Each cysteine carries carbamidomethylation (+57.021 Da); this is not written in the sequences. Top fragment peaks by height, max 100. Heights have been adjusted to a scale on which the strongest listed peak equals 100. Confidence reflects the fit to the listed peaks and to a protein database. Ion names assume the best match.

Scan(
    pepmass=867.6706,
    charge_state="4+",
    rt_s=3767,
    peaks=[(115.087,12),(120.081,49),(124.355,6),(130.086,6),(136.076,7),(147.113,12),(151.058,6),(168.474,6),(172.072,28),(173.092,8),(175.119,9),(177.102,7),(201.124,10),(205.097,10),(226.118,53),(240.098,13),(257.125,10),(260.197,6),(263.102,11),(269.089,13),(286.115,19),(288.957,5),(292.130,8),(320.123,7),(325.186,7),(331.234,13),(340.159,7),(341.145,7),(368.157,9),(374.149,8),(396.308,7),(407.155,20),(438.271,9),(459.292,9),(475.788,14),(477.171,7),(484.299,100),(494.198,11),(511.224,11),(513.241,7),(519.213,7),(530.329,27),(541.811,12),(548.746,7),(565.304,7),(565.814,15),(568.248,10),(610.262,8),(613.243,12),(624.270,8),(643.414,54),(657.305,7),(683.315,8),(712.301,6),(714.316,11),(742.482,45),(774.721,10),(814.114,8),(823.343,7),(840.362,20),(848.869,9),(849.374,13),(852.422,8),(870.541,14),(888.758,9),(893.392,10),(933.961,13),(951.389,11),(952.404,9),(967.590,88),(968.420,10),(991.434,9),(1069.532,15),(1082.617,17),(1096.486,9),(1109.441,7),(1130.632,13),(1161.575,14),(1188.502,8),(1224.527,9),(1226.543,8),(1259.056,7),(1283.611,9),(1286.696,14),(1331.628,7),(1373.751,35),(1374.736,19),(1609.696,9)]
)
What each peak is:
m/z 147.113: y1
m/z 260.197: y2
m/z 331.234: y3
m/z 459.292: y4
m/z 530.329: y5
m/z 643.414: y6
m/z 742.482: y7
m/z 870.541: y8
m/z 967.590: y9
m/z 484.299: y9++
m/z 1082.617: y10
m/z 541.811: y10++
m/z 1373.751: y13
m/z 172.072: b2
m/z 286.115: b3
m/z 511.224: b5
m/z 568.248: b6
m/z 712.301: b8
m/z 840.362: b9
m/z 968.420: b10
m/z 1096.486: b11
m/z 1224.527: b12
m/z 130.086: y1-NH3
m/z 475.788: y9-NH3++
m/z 269.089: b3-NH3
m/z 494.198: b5-NH3
m/z 951.389: b10-NH3
m/z 177.102: internal GF-CO
m/z 201.124: internal LS
m/z 205.097: internal GF
m/z 226.118: internal PQ
m/z 257.125: internal QQ
m/z 263.102: internal FD
m/z 292.130: internal SGF
m/z 320.123: internal GFD
m/z 325.186: internal PQV
m/z 340.159: internal NPQ
m/z 341.145: internal DPQ
m/z 374.149: internal QNM
m/z 407.155: internal SGFD
m/z 438.271: internal PQVL
m/z 513.241: internal QQQQ
m/z 120.081: F immonium
Top candidate: GNNPQGGSQQQQQQQQNMLSGFDPQVLAQALK, probability 99%
Elemental formula: C144H231N47O51S
Calculated monoisotopic mass: 3466.6648 Da
Cleavages seen: 20 of 31
Measured neutral mass: 3466.653 Da
Order taken from the database: G1-N2, P4-Q5, G7-S8, Q13-L19, S20-F22

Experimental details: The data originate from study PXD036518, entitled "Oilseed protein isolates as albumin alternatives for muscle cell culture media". Sample details: organism: Brassica napus; material: rapeseed protein isolate; extract: alkaline extraction, acid precipitation, soluble at pH 7.2, ultrafiltration 3 kDa. The peptides result from digestion with trypsin. Mass spectrometer Orbitrap Exploris 480, fragmentation HCD.